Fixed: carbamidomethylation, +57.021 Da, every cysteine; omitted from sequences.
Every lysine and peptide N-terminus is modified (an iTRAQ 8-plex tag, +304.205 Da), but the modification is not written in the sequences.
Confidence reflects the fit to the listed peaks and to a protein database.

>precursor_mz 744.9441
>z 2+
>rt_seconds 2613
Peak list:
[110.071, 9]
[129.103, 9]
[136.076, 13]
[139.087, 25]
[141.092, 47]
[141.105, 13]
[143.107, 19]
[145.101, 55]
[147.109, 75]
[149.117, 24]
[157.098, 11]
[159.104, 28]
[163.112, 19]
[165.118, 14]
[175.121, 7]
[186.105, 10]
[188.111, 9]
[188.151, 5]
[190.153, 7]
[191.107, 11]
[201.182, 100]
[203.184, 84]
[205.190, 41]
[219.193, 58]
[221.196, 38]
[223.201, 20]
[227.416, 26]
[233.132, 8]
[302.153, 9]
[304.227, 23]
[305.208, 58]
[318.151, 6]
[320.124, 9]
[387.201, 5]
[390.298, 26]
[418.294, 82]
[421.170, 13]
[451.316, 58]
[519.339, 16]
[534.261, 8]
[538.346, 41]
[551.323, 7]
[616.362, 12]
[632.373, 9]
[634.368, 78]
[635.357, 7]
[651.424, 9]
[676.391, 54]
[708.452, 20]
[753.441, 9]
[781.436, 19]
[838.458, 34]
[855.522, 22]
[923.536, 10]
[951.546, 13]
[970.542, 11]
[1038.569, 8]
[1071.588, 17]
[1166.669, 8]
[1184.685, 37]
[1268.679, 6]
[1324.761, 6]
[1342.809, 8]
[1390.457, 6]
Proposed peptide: LTDFGLSK - likely / ITDFGLSK - unlikely
These differ only by I and L, which have the same mass.
Measured neutral mass: 1487.874 Da
Assigned peaks (best match): 451.316 (y1 +K), 538.346 (y2 +S), 651.424 (y3 +L), 708.452 (y4 +G), 855.522 (y5 +F), 970.542 (y6 +D), 1071.588 (y7 +T), 418.294 (b1 +L), 519.339 (b2 +T), 634.368 (b3 +D), 781.436 (b4 +F), 838.458 (b5 +G), 951.546 (b6 +L), 1038.569 (b7 +S), 616.362 (b3-H2O), 390.298 (a1), 753.441 (a4), 320.124 (DFG internal), 421.170 (TDFG internal), 305.208 (cleaved tag)

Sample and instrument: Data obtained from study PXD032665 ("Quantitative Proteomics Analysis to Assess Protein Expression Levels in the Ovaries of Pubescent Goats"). This sample is of Capra hircus origin. The sample: strain: Anhui white goat; material: ovary; itraq mix: prepubertal and pubertal ovaries. Cleaved with trypsin. The instrument in this experiment was Q Exactive HF.